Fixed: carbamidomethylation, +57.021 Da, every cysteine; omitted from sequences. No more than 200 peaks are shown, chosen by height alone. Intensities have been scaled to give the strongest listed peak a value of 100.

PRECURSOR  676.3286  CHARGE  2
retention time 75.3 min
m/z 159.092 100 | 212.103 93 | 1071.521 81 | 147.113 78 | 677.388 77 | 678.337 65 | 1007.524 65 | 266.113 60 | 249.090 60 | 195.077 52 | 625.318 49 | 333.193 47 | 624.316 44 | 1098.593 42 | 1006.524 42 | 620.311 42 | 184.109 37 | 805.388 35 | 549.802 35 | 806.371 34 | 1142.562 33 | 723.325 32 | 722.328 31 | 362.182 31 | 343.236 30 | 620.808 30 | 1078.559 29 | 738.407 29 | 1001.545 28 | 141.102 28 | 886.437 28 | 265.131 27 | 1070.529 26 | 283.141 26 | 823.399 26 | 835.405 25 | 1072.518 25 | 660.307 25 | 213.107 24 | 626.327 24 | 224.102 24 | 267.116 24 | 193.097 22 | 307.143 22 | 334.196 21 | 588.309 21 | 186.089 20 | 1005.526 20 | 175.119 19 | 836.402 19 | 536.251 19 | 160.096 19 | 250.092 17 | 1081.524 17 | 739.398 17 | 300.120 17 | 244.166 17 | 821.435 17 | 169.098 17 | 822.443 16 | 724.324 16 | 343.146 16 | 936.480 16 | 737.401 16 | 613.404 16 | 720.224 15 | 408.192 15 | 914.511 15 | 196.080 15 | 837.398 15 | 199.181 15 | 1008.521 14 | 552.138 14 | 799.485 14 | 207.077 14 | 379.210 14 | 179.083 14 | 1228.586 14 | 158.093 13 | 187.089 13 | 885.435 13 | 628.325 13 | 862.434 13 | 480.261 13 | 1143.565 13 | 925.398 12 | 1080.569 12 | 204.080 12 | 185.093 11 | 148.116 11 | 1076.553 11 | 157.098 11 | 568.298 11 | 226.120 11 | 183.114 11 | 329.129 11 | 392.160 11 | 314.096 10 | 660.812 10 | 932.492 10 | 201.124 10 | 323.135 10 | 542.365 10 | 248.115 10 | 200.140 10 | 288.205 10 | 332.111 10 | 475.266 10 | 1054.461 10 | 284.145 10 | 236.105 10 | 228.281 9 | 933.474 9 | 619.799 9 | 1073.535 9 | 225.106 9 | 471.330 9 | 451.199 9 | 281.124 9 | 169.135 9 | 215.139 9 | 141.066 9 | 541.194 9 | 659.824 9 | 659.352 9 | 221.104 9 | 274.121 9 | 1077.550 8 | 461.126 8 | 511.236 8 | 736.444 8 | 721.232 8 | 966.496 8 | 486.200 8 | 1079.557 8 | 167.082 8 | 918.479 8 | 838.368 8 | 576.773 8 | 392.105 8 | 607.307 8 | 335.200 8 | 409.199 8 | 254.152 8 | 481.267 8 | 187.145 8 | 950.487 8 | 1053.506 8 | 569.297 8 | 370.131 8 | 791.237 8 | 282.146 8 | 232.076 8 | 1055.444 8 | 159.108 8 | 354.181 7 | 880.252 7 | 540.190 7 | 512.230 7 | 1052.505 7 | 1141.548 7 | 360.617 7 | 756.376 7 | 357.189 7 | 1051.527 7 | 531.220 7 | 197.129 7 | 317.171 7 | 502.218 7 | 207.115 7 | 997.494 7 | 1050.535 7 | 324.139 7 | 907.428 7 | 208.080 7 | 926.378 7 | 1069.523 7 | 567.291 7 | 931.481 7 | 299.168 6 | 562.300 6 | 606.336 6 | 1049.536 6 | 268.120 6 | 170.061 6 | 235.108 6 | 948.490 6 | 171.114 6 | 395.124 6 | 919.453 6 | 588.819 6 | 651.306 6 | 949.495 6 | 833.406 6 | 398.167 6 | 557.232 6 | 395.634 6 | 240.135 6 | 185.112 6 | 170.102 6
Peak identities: 147.113 (y1), 148.116 (y1 isotope), 159.092 (immonium W), 160.096 (immonium W isotope), 184.109 (a2), 185.112 (a2 isotope), 195.077 (b2-NH3), 196.080 (b2-NH3 isotope), 212.103 (b2), 213.107 (b2 isotope), 226.120 (internal PAG), 265.131 (b3-H2O), 266.113 (b3-NH3), 267.116 (b3-NH3 isotope), 268.120 (b3-NH3 2nd isotope), 283.141 (b3), 284.145 (b3 isotope), 323.135 (b4-NH3), 333.193 (y2), 334.196 (y2 isotope), 335.200 (y2 2nd isotope), 354.181 (internal PAGQ), 451.199 (b5-NH3), 480.261 (y3), 481.267 (y3 isotope), 567.291 (y4), 624.316 (y5), 737.401 (y6), 948.490 (y8-CH4SO), 949.495 (y8-CH4SO isotope), 1069.523 (y9), 1076.553 (y10-CH4SO), 1077.550 (y10-CH4SO isotope), 1141.548 (b11-CH4SO)
Ranking:
- NPAGQM(ox)IGSFWK (0.99)
Modifications: oxidation on M6
Chemical formula: C61H90N16O17S
Error: +2.7 ppm
Share of listed intensity explained: 25%
Observed mass: 1350.643 Da

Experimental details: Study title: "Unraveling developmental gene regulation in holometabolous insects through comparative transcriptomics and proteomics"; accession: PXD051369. Organism: Bombyx mori. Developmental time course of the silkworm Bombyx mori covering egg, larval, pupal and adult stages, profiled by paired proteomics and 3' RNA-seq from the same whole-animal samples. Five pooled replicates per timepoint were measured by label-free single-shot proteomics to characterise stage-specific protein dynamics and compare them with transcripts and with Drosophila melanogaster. Recorded for this sample: material: whole animal; time: pupa, day 3 post-pupation; stage: pupa. Digestion was done with trypsin. Instrument used: Orbitrap Exploris 480. Fragmentation used: HCD.